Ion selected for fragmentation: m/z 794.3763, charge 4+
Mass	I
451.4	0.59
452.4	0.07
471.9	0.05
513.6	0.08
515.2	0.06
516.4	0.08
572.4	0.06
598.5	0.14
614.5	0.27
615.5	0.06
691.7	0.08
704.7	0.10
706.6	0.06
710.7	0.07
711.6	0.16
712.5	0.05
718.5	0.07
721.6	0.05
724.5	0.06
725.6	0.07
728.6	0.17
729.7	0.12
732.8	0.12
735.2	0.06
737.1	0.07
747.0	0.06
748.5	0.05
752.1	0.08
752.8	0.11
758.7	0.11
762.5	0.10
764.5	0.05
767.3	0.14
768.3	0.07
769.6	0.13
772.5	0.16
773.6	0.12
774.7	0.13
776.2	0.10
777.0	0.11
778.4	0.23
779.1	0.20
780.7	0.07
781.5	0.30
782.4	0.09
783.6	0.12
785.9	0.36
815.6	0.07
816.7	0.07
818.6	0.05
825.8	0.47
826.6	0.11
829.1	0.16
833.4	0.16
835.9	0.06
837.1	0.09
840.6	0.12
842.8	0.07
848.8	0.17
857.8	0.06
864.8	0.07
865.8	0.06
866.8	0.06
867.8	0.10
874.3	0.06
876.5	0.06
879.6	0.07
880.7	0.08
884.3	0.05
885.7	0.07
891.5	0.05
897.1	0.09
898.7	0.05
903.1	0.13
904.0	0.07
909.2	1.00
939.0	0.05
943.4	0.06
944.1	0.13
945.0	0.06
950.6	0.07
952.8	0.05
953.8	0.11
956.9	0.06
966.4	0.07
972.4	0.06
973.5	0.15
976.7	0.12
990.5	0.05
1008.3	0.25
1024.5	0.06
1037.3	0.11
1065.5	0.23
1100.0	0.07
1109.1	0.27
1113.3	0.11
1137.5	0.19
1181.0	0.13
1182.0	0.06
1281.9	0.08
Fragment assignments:
451.4: y1+
452.4: y1+ isotope
614.5: y2+
615.5: y2+ isotope
711.6: y3-NH3+
712.5: y3-NH3+ isotope
728.6: y3+
815.6: y4+
829.1: b11++
880.7: b5-H2O+
898.7: b5+
1008.3: b15++
1065.5: b17++ or y18++
1137.5: b19++
1181.0: b20++
Candidate: (+304.21)-LEFFGFEDHETGGDEGGSGSSNYK(+304.21)
Match probability: 99%
Other possibilities: none close
Modifications: a TMTpro tag on the N-terminus and a TMTpro tag on K24 | Cleavages seen: 8 of 23 | Protein match: Wings apart-like protein homolog (WAPL, Q7Z5K2) | Protein positions: 426-449 | Organism: Homo sapiens

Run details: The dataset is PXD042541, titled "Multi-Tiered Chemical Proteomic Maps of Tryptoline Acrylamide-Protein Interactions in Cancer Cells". Source organism: Homo sapiens. Recorded for this sample: strain: Ramos; material: cells. The sample was digested using trypsin. MS2 fragmentation method: CID. Fragments were measured at unit resolution, so match them within 0.5 m/z.